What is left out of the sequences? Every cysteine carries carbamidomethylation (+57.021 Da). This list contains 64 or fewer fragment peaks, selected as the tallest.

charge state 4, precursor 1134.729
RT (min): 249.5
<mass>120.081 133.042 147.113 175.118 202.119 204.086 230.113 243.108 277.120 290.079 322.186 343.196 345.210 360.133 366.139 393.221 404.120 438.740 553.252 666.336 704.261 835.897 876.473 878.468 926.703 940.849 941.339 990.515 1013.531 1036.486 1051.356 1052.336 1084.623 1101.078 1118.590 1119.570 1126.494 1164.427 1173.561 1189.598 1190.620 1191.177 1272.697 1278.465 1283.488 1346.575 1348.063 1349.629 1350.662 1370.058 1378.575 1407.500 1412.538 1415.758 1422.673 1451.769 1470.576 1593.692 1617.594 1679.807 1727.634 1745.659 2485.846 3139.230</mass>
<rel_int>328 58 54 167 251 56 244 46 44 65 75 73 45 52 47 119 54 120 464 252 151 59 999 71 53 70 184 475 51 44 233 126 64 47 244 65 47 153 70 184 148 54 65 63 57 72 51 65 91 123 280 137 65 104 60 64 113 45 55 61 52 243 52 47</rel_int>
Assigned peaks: {"immonium F": 120.081, "immonium C(cam)": 133.042, "y1+": 175.118, "internal QN": 243.108, "internal EC": 290.079, "y2+": 322.186, "internal CAQ": 360.133, "y3+": 393.221, "internal ECN": 404.120, "y7++": 438.740, "y4+": 553.252, "y5+": 666.336, "y7+": 876.473, "y8+": 990.515, "y11+": 1349.629}
Proposed sequence: [+42.0106]-NVIGSFECNCNEGFEPGPMMNCEDINECAQNPLLCAFR 90%
PTMs: acetylation on the N-terminus | Elemental formula: C187H283N53O65S7 | Share of listed intensity explained: 41% | Precursor neutral mass: 4534.887 Da

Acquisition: Sample origin: Homo sapiens. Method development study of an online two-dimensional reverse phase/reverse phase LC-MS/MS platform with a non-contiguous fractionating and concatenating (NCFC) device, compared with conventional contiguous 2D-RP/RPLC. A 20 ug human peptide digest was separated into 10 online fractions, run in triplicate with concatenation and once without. Fragmentation = HCD.